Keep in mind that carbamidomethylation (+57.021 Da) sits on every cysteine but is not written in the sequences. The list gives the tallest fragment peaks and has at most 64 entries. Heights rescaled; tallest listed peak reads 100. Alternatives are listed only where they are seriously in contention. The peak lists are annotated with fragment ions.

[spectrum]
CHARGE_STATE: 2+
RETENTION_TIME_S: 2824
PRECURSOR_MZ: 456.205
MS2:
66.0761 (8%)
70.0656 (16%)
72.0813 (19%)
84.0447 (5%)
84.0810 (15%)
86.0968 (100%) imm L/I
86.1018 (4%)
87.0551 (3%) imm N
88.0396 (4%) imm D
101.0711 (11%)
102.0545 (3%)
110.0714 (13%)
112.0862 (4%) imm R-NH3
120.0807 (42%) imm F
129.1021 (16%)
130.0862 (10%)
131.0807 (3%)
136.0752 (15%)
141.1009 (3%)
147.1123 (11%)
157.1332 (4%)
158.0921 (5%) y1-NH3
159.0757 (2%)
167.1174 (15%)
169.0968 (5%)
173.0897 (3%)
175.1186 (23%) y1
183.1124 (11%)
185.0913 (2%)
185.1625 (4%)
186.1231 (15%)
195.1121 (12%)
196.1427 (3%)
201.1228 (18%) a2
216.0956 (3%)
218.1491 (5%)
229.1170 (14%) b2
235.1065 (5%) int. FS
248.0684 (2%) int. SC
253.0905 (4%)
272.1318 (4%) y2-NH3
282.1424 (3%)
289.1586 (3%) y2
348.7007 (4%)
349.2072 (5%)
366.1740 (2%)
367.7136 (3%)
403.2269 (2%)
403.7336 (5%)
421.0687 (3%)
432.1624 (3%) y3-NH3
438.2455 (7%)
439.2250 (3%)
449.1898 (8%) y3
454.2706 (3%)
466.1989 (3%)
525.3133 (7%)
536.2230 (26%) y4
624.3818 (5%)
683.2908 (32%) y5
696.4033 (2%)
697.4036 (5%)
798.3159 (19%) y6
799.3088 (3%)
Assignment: LDFSCNR
Est. probability: 0.99
Alternative assignments: -
Theoretical neutral mass: 910.3967 Da
Matched intensity: 51%
Bonds covered: 6 of 6
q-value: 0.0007
Neutral mass: 910.395 Da

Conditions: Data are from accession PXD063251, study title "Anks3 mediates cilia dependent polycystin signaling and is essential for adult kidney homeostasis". The origin of the sample is Mus musculus. Experimental condition: strain: Pkd1 flox/flox; Pax8rtTA; TetOCre; material: primary kidney cell culture; extract: anti-Anks3 immunoprecipitate, 75 kDa gel band. Proteolytic enzyme: trypsin. Recorded on Q Exactive Plus.